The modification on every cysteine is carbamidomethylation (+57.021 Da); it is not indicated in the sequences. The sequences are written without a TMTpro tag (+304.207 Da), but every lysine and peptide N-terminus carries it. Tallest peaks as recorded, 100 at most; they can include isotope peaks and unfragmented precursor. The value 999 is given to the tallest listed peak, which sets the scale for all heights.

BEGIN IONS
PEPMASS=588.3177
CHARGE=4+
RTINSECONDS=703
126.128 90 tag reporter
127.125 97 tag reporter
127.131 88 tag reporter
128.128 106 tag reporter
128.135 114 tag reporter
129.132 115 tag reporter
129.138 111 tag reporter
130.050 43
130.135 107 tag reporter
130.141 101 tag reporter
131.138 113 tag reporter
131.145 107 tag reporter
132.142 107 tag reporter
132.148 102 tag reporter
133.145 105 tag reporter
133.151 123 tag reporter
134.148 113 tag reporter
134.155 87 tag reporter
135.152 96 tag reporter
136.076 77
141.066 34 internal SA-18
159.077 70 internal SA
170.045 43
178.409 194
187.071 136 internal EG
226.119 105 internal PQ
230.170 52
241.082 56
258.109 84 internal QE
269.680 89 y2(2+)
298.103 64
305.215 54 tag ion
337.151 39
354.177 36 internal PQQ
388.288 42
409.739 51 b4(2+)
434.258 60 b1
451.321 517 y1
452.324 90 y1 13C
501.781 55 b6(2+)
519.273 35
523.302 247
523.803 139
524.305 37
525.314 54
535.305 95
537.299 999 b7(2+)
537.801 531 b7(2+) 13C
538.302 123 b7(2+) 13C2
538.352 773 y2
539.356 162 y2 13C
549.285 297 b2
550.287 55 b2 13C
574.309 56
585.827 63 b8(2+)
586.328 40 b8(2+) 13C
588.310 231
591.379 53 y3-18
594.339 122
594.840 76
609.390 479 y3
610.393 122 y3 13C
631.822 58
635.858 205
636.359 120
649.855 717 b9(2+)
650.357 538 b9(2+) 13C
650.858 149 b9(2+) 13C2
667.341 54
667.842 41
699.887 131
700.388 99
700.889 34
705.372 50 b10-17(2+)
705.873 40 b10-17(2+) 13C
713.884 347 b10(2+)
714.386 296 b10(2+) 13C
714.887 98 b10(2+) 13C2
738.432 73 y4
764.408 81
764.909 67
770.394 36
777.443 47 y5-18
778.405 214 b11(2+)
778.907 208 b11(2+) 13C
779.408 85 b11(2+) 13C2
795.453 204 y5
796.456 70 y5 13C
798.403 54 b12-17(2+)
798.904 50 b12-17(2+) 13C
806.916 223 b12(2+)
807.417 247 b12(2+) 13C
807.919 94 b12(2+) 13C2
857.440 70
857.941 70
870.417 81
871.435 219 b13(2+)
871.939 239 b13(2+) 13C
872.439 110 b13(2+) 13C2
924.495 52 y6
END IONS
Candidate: EDLRPSAPQQEGEASK
Estimated confidence: 99%
Formula: C87[13C]14H166N24[15N]4O35; Intensity explained: 80%; Species: Homo sapiens

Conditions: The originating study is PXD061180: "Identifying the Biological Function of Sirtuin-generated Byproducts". The sample under study is from Homo sapiens. Sample conditions: strain: HCT116; material: cell lysate; extract: soluble fraction after 48-58 °C heat gradient; multiplexed treatments: water control, O-acetyl-ADP-ribose, ADP-ribose, nicotinamide, NAD, AMP (1 mM each). The peptides result from digestion with trypsin. MS2 spectra: HCD, acquired on Orbitrap Fusion Lumos.